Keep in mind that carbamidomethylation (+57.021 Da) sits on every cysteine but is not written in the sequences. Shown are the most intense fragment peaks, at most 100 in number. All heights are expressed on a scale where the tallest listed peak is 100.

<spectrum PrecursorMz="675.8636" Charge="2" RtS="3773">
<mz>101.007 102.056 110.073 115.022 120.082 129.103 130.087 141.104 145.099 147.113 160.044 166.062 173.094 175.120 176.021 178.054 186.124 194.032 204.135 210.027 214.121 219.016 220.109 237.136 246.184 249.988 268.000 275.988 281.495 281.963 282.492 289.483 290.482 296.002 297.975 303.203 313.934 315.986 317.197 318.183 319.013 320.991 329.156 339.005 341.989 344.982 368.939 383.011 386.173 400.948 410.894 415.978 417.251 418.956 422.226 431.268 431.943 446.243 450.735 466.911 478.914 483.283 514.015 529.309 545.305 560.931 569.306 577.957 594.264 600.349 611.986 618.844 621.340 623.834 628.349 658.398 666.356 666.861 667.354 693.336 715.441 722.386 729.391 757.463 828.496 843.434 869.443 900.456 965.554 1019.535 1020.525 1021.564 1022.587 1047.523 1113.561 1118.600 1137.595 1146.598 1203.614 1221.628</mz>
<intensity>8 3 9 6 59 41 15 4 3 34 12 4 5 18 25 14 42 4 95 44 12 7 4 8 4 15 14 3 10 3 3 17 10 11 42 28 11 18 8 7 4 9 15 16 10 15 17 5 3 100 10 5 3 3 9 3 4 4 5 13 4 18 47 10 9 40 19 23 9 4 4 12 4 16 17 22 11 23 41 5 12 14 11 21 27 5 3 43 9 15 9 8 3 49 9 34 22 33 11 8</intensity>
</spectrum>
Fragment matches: y1 (175.120), y3 (317.197), y4 (446.243), y5 (545.305), y6 (658.398), y7 (757.463), y8 (828.496), y9 (965.554), y9^2 (483.283), y11 (1137.595), y11^2 (569.306), y12^2 (618.844), b2 (214.121), b4 (386.173), b6 (594.264), b7 (693.336), a2 (186.124), precursor-H2O^2 (666.861), precursor-NH3^2 (667.354), E immonium (102.056), H immonium (110.073)
Candidate: NVGDHAVLVEAAR
Confidence: very likely
Could also be: none in contention
Modified residues: none
Molecular formula: C57H95N19O19
Precursor error: +5.5 ppm
Explained intensity: 21%
Backbone bonds with an ion: 10 of 12
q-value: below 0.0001
Precursor neutral mass: 1349.713 Da
Stretches of unproven order: G3-D4
Probable second peptide in the scan: RGDTVVTGGGFVGK (2+), giving y1 (147.113), y2 (204.135), y3 (303.203), b3 (329.156), y7 (621.340), b6 (628.349), y8 (722.386), b7 (729.391), b9 (843.434), b10 (900.456), b11 (1047.523), b12 (1146.598), b13 (1203.614)

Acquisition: Protein cleavage by trypsin. Which instrument? Q Exactive.